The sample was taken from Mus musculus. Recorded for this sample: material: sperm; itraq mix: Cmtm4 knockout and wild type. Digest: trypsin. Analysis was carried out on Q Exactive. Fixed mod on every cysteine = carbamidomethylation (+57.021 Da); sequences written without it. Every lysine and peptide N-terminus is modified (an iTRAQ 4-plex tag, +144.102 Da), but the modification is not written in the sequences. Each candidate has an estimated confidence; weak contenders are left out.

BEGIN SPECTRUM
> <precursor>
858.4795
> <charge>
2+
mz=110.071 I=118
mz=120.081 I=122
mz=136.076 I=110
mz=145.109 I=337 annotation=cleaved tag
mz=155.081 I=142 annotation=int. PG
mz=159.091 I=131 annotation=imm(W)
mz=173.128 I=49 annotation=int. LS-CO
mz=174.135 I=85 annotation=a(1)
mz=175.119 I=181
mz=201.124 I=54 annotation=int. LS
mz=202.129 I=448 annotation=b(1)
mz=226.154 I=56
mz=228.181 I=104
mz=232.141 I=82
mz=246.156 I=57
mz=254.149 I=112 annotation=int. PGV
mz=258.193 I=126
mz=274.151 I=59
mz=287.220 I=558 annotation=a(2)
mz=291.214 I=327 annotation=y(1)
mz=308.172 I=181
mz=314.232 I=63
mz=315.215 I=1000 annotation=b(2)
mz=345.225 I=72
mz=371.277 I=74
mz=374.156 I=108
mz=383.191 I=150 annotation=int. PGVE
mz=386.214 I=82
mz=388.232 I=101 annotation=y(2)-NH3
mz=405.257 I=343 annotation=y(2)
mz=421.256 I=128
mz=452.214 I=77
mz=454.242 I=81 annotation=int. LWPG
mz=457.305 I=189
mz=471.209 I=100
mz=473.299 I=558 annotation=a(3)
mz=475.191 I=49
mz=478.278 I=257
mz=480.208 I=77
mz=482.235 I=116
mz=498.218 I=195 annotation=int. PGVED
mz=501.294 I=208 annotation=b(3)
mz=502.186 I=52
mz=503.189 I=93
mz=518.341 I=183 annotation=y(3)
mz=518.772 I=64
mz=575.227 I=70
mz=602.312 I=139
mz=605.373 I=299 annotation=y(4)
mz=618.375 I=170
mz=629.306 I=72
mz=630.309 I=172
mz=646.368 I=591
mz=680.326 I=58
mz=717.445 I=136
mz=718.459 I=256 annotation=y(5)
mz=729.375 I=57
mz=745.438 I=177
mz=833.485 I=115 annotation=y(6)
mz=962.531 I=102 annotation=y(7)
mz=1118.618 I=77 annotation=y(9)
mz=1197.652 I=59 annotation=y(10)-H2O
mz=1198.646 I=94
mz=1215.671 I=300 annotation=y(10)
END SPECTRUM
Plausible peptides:
1. GLWPGVEDLSLNK 0.99
Modifications: only the fixed ones; Chemical formula: C73[13C]6H126N18[15N]2O22; Monoisotopic mass: 1714.9498 Da; Explained intensity: 58%; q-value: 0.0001; Protein: Lysophospholipid acyltransferase 5 (Lpcat3, Q91V01); Taxon: Mus musculus; Measured neutral mass: 1714.944 Da; Residues whose order the peaks leave open: G5-V6